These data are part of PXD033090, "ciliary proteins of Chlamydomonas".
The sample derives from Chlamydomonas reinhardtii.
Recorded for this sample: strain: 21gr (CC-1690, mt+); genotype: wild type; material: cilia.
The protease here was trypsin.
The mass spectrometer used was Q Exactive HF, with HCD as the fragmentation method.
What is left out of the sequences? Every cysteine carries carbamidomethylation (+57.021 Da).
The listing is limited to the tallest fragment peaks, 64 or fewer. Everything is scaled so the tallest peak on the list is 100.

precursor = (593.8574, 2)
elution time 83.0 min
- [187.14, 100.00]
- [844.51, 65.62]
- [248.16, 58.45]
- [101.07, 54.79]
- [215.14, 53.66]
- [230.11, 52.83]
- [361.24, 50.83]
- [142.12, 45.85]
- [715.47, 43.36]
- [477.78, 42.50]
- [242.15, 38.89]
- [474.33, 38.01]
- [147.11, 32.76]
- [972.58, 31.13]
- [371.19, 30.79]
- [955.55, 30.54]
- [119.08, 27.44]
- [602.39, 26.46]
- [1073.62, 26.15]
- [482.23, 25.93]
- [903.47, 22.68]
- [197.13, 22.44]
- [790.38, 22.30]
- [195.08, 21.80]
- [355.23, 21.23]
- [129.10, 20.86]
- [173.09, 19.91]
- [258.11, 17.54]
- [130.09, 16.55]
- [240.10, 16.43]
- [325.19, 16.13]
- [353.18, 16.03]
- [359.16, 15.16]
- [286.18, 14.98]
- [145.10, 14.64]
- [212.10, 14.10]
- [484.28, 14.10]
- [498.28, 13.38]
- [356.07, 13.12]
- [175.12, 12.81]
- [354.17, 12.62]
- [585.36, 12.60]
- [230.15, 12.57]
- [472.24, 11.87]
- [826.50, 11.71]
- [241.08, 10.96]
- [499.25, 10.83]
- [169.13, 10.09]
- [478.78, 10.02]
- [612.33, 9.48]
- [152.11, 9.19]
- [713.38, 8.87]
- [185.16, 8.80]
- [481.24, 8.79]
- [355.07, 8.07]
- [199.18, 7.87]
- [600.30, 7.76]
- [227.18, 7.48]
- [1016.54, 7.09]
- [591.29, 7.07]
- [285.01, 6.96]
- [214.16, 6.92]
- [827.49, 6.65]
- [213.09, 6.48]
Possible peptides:
* ITQELQILTK: 99%
Mass error: +2.8 ppm | Explained intensity: 74% | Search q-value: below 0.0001 | From protein: Microtubule nucleation factor SSNA1 (SSNA1, Q9XF62) | Precursor neutral mass: 1185.700 Da | Order not fixed by the main ion series: none
Fragment ions: 187.14 a2, 844.51 y7, 248.16 y2, 101.07 Imm-Q, 215.14 b2, 230.11 internal TQ, 361.24 y3, 715.47 y6, 477.78 y8-H2O^2, 242.15 internal LQ, 474.33 y4, 147.11 y1, 972.58 y8, 371.19 internal QEL, 955.55 y8-NH3, 602.39 y5, 1073.62 y9, 197.13 b2-H2O, 355.23 internal LQI, 129.10 y1-H2O, 258.11 internal QE, 130.09 y1-NH3, 240.10 internal QE-H2O, 325.19 b3-H2O, 353.18 internal QEL-H2O, 359.16 internal TQE, 212.10 internal TQ-H2O, 484.28 internal ELQI, 585.36 y5-NH3, 230.15 y2-H2O, 472.24 b4, 826.50 y7-H2O, 499.25 internal QELQ, 713.38 b6, 199.18 internal IL-CO, 227.18 internal IL, 214.16 internal LQ-CO, 827.49 y7-NH3